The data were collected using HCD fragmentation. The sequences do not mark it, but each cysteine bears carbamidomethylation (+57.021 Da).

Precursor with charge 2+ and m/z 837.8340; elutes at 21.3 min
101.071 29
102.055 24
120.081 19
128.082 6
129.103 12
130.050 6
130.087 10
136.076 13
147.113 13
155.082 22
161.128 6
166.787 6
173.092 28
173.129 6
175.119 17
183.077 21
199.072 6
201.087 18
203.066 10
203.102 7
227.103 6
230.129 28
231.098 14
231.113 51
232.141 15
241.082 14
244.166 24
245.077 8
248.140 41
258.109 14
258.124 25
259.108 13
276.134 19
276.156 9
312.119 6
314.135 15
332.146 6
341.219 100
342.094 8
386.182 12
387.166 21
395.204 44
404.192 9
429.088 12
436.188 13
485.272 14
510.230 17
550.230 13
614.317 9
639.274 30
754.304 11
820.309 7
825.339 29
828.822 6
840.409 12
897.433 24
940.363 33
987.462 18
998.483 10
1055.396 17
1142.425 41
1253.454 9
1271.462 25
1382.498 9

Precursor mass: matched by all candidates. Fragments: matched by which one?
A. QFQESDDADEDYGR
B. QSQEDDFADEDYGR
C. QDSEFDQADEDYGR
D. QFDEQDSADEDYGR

A
Ion types: b and y; matched: 13 for A, 7 for B, 7 for C and 8 for D.

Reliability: confident
Peak labels:
y_1+ +R: 175.119
y_2+ +G: 232.141
y_3+ +Y: 395.204
y_4+ +D: 510.230
y_5+ +E: 639.274
y_6+ +D: 754.304
y_7+ +A: 825.339
y_8+ +D: 940.363
y_9+ +D: 1055.396
y_10+ +S: 1142.425
y_11+ +E: 1271.462
b_2+ +QF: 276.134
b_3+ +Q: 404.192
y_11-H2O+: 1253.454
y_12-NH3+: 1382.498
b_2-H2O+: 258.124
b_2-NH3+: 259.108
b_3-H2O+: 386.182
b_3-NH3+: 387.166
a_1+: 101.071
a_2+: 248.140
prec-H2O++: 828.822
int(SD): 203.066
int(DE): 245.077
int(QE): 258.109
imm E: 102.055
imm F: 120.081
imm Y: 136.076